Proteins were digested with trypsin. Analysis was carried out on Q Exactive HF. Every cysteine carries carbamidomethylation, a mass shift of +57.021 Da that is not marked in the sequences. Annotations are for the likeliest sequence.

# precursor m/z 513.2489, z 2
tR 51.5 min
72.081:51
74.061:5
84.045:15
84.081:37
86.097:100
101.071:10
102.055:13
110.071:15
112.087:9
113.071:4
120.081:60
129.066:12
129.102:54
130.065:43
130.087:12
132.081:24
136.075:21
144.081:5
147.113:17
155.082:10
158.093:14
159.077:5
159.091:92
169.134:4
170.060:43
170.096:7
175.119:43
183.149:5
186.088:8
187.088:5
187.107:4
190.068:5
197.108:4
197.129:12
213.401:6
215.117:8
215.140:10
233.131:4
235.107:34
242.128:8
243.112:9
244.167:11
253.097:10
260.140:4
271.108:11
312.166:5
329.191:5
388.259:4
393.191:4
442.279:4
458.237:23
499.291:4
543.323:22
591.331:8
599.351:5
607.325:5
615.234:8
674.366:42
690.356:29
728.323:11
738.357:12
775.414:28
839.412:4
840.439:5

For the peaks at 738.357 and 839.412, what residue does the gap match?
gap=101.055; residue=threonine (T); residue mass=101.048

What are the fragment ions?
y1	175.119
y3	393.191
y5	607.325
y6	738.357
y7	839.412
y1-NH3	158.093
y3-CH4SO	329.191
y4-CH4SO	442.279
y5-CH4SO	543.323
y6-CH4SO	674.366
y7-CH4SO	775.414
a2	260.140
imm T	74.061
imm L/I	86.097
imm R-NH3	112.087
imm W	159.091

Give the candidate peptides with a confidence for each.
WTMTIM[Oxidation]AR, probability 90%; else WTM[Oxidation]TIMAR, probability 5%

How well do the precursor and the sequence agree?
From the calculated m/z, 513.2490, an error of -0.2 ppm follows.

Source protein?
Methanol dehydrogenase (Cytochrome) large subunit apoprotein (SAMN04488557_2193, A0A1I7NHC5, Hyphomicrobium facile), residues 308 to 315; it is shared, with other genes numbering 1.